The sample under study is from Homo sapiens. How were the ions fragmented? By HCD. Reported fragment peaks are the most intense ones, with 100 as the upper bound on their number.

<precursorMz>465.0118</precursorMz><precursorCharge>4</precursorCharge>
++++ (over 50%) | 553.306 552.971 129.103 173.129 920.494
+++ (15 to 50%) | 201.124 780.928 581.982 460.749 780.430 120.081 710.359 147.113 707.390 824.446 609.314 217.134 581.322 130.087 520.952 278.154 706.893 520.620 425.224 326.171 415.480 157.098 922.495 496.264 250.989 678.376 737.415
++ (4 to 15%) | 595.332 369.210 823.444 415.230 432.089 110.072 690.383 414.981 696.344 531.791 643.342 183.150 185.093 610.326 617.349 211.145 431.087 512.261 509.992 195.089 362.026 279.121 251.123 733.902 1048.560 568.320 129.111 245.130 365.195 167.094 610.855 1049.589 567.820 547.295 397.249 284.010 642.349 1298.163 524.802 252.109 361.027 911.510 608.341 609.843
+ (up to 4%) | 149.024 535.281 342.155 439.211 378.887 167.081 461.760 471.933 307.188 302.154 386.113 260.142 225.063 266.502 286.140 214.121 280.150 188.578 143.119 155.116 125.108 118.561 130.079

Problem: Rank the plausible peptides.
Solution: ISPFGHGLKPLDVAFMK, secure

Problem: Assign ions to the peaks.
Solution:
553.306 → y15 3+ iso1
552.971 → y15 3+
129.103 → y1-H2O
173.129 → a2
920.494 → y8
201.124 → b2
780.928 → y14 2+ iso1
581.982 → y16 3+
460.749 → y8 2+
780.430 → y14 2+
120.081 → F immonium
710.359 → y6
147.113 → y1
707.390 → y13 2+ iso1
609.314 → int PFGHGL
217.134 → int PF-CO
130.087 → y1-NH3
520.952 → y14 3+ iso1
278.154 → y2
706.893 → y13 2+
520.620 → y14 3+
425.224 → y3
326.171 → int PLD
415.480 → y15 4+ iso2
157.098 → int SP-CO
496.264 → y4
678.376 → y12 2+
595.332 → y5
823.444 → y7
415.230 → y15 4+ iso1
110.072 → H immonium
414.981 → y15 4+
696.344 → b7
183.150 → int PL-CO
185.093 → int SP
211.145 → int PL
195.089 → int GH
245.130 → int PF
365.195 → int GHGL
167.094 → int GH-CO
524.802 → y9 2+
252.109 → int GHG
342.155 → int FGH
439.211 → int PFGH
167.081 → int SP-H2O
260.142 → y2-H2O
286.140 → int DVA